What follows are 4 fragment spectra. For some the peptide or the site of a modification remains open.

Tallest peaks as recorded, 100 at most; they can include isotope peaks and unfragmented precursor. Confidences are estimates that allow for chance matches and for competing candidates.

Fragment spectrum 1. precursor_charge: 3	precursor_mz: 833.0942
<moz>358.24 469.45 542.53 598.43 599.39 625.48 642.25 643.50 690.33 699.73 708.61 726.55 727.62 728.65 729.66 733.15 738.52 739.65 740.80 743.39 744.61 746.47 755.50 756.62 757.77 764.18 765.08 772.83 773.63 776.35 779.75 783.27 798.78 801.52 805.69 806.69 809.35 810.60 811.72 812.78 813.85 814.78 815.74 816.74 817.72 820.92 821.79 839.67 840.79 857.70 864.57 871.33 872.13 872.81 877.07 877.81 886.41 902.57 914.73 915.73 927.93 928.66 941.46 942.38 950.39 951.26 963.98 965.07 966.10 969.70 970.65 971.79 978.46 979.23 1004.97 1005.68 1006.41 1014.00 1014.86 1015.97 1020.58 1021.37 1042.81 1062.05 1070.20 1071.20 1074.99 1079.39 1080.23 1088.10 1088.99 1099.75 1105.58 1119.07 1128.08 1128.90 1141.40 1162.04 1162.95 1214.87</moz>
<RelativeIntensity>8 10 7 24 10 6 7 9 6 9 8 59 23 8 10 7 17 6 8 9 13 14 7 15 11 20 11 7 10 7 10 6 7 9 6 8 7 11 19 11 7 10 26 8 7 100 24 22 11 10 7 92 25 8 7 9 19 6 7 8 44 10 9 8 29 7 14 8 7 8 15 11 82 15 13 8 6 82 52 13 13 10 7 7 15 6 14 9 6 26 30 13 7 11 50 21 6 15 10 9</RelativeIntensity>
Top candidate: LEDIATLTPSKIDEMIQ(deam)EFFR
Confidence: high, 85%
Chemical formula: C112H177N25O37S; Calculated monoisotopic mass: 2496.2458 Da; Source protein: Uncharacterized protein (SELMODRAFT_126117, D8SVT2); Neutral mass: 2496.261 Da; Order not shown by the fragments: L1-E2, S10-I12, E14-I16, F20-R21
Fragment matches:
469.45  y3
598.43  y4
772.83  y12++
820.92  y13++
871.33  y14++
927.93  y15++
978.46  y16++
1014.00  y17++
1128.08  y19++
358.24  b3
542.53  b5
643.50  b6
756.62  b7
857.70  b8
642.25  b12++
699.73  b13++
886.41  b16++
1088.99  b19++
625.48  b6-H2O
738.52  b7-H2O
839.67  b8-H2O
599.39  y4 M+1
739.65  b7-H2O M+1
840.79  b8-H2O M+1

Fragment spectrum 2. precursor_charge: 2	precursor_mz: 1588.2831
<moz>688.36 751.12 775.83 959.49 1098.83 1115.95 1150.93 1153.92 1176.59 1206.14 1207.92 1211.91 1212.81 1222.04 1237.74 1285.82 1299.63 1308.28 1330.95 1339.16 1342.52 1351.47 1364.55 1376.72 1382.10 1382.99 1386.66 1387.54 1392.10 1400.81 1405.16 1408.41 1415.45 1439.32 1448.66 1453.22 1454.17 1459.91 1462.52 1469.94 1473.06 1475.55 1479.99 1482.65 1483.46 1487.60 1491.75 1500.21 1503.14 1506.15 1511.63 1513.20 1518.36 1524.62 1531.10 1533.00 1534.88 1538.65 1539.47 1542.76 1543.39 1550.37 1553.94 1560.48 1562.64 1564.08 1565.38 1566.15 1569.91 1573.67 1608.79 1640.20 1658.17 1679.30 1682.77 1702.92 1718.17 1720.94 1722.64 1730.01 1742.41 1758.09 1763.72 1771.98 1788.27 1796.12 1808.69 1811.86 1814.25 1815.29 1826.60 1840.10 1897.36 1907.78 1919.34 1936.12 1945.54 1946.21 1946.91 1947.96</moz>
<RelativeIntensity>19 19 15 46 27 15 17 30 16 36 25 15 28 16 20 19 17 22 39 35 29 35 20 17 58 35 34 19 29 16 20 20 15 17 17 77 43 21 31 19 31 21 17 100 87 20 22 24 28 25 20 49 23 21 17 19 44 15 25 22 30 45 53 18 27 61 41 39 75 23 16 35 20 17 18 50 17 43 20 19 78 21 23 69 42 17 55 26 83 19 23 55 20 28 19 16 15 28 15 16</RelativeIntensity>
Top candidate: PSSQAPGFLDDYAFLIAGLLDLYEASGDTK with an M+1 precursor
Confidence: very low, 25%
Alternatives: SPSQAPGFLDDYAFLIAGLLDLYEASGDTK with an M+1 precursor - very low, 20%
The peaks leave doubt about the order of one residue pair.
Neutral mass: 3174.552 Da (M+1 peak)
Fragment matches, taking the likeliest candidate:
1211.91  y11
1382.10  y13
1453.22  y14
1566.15  y15
1679.30  y16
1897.36  y18
1115.95  b11
1479.99  b14-NH3
1946.21  b19-H2O
1098.83  y10 or b11-NH3
1382.99  y13 M+1
1454.17  y14 M+1

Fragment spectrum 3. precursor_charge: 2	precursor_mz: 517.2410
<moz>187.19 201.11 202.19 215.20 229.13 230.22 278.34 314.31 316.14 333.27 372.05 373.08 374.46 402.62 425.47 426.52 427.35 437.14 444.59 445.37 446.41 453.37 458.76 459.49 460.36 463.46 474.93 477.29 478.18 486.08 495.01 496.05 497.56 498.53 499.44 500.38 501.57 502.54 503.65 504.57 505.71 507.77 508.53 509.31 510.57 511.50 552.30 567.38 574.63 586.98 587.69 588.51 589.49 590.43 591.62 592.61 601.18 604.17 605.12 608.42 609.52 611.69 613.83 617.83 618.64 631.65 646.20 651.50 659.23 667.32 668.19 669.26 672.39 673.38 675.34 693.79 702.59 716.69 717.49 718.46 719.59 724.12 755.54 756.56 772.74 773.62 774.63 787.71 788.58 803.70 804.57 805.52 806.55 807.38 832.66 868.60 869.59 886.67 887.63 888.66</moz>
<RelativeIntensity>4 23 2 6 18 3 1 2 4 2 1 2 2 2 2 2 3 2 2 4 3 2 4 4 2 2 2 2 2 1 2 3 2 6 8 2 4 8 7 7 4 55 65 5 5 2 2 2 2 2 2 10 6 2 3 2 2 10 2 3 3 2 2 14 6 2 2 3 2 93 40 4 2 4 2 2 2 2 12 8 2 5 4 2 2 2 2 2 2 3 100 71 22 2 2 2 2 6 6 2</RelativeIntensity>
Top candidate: DLSEYFMK with an M+1 precursor
Confidence: very high, 98%
Chemical formula: C47H69N9O15S; Calculated monoisotopic mass: 1031.4634 Da; Neutral mass: 1032.467 Da (M+1 peak); Order not shown by the fragments: D1-L2
Fragment matches:
588.51  y4
717.49  y5
804.57  y6
229.13  b2
445.37  b4
608.42  b5
755.54  b6
886.67  b7
427.35  b4-H2O
868.60  b7-H2O
201.11  a2
507.77  precursor-H2O++
756.56  b6 M+1

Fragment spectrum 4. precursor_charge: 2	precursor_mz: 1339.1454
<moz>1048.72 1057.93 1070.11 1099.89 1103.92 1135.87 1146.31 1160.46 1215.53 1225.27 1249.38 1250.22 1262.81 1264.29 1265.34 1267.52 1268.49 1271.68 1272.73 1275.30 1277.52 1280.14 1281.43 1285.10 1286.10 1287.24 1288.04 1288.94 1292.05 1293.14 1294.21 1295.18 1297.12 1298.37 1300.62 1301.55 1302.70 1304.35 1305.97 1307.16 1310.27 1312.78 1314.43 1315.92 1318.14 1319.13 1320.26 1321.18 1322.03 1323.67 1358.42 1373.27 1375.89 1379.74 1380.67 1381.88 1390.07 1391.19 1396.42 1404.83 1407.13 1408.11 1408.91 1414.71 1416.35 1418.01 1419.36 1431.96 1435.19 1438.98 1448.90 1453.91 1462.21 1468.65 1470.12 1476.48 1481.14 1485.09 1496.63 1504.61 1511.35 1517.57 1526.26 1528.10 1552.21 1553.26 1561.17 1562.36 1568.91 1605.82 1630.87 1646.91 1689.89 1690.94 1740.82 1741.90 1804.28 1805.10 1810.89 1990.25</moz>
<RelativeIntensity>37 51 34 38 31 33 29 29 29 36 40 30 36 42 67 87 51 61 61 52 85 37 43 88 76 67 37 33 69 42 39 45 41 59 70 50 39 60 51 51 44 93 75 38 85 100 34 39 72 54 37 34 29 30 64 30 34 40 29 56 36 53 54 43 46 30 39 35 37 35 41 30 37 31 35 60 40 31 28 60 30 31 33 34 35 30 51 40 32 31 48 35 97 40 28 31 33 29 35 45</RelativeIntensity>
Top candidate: AAINAVFWNEEM(ox)GQYLDYWLVK with an M+1 precursor
Confidence: moderate, 65%
Neutral mass: 2676.276 Da (M+1 peak)
Fragment matches:
1689.89  y13
1740.82  b15
1690.94  y13 M+1
1741.90  b15 M+1

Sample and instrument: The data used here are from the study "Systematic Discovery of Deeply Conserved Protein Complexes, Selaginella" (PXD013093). Organism: Selaginella moellendorffii. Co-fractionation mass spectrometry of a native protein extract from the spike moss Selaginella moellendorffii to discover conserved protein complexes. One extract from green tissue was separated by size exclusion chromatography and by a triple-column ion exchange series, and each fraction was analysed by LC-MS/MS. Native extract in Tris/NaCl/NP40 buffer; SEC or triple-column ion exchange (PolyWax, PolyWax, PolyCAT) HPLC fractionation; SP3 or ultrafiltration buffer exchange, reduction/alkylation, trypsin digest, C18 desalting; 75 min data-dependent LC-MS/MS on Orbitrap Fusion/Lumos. Digestion enzyme: trypsin. Recorded on Orbitrap Fusion Lumos. Low-resolution MS/MS; allow 0.5 m/z on fragment masses.